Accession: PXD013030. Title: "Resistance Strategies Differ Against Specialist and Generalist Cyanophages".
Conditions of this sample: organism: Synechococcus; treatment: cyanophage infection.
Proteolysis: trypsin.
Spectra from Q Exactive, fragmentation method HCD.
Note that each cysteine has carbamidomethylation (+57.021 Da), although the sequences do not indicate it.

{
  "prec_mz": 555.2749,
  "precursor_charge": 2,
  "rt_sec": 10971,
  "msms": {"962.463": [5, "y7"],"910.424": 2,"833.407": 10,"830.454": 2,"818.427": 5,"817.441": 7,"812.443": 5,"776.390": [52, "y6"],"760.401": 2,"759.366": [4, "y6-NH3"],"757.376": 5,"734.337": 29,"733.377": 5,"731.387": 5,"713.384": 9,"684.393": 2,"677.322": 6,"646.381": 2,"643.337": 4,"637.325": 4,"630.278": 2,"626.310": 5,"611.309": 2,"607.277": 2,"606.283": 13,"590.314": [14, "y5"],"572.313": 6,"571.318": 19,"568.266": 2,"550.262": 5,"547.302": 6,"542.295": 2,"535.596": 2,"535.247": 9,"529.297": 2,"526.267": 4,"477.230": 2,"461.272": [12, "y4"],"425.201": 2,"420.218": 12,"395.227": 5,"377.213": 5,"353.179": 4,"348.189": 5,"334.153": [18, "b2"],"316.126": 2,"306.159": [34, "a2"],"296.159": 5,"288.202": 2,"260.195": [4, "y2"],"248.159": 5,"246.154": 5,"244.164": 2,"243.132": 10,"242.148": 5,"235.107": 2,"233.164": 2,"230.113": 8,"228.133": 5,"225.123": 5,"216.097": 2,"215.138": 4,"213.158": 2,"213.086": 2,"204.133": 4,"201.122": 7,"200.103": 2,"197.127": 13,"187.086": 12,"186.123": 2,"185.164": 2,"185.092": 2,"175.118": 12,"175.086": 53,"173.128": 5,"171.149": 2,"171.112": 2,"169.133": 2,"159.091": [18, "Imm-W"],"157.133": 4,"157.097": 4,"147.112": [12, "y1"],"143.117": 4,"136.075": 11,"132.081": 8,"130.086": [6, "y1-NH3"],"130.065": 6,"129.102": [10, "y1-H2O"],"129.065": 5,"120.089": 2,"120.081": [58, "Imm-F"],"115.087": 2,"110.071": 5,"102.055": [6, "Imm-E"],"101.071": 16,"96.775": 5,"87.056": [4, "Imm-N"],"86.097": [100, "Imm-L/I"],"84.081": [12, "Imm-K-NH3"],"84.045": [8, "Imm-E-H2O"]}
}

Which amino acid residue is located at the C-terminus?
Lysine, written K.

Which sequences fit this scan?
FWWESNIK
Confidence in the match: 99%